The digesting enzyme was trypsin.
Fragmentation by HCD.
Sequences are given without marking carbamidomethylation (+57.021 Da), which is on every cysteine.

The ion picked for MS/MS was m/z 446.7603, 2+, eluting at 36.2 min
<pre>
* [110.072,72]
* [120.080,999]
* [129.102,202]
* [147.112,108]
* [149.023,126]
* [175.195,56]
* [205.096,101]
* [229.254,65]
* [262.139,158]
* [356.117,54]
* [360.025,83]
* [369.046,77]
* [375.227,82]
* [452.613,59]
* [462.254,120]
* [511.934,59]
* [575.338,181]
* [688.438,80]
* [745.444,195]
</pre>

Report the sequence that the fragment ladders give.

Precursor at m/z 446.7603 and 2+, hence neutral mass 891.506 Da.

With water plus a proton (19.018) as the starting point, the y ladder from the C-terminus reads:
y1 147.112: +128.094 = K
y2 262.139: +115.027 = D
y3 375.227: +113.088 = L/I
y4 462.254: +87.027 = S
y5 575.338: +113.084 = L/I
y7 745.444: +170.106 = perhaps A + V, or G + L/I (order unknown)
The gap from the last y ion to the whole peptide (MH+) is 147.07, which corresponds to F

These steps get as far as F[170.106 Da]LSLDK, leaving the gaps open. L is written for L/I.

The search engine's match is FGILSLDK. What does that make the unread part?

- GI: calculated 170.106, observed 170.106
The whole peptide comes to 891.507 Da, against 891.506 measured.

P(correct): 0.99
Fragment annotation: 147.112 = y1 | 262.139 = y2 | 375.227 = y3 | 462.254 = y4 | 575.338 = y5 | 745.444 = y7 | 205.096 = b2 | 129.102 = y1-18 | 120.080 = F immonium